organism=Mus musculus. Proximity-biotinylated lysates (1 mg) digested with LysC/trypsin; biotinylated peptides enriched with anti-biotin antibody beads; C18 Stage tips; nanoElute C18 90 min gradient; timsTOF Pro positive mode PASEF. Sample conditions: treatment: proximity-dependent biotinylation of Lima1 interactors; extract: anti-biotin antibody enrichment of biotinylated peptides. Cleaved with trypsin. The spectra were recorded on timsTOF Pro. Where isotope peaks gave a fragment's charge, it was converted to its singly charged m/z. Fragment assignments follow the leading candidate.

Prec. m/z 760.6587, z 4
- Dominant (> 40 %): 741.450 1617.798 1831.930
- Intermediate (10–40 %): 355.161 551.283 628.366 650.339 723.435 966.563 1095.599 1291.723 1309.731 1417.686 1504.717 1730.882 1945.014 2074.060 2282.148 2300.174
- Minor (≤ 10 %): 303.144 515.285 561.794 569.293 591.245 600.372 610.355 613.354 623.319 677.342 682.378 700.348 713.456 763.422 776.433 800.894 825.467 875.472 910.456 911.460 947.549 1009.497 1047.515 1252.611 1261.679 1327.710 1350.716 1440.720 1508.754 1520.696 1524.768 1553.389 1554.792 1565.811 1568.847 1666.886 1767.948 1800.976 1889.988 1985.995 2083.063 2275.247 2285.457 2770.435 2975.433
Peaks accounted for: 303.144: y2; 650.339: y5; 763.422: y6; 910.456: y7; 1047.515: y8; 1417.686: y11; 1504.717: y12; 1617.798: y13; 1730.882: y14; 1831.930: y15; 1945.014: y16; 2074.060: y17; 515.285: b5; 628.366: b6; 741.450: b7; 966.563: b9; 1095.599: b10; 1309.731: b12; 875.472: b23³⁺; 1440.720: y12-CH4SO; 1666.886: y14-CH4SO; 2282.148: y19-NH3; 610.355: b6-H2O; 723.435: b7-H2O; 1291.723: b12-H2O; 600.372: a6; 713.456: a7; 355.161: PQE internal; 569.293: PQEIT internal; 682.378: PQEITL internal
Best match: KGELSIIPQEITLLSPC[Carbamidomethyl]LHM[Oxidation]LPHLHF
ID confidence: firm, 99%
PTMs: carbamidomethylation on C17 and oxidation on M20
Molecular formula: C139H223N35O37S2
Theoretical neutral mass: 3038.6086 Da
Share of listed intensity explained: 79%
Backbone bonds with an ion: 16 of 25
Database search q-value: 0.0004
Order taken from the database: K1-S5, P8-Q9, P16-L18, P22-H23, H25-F26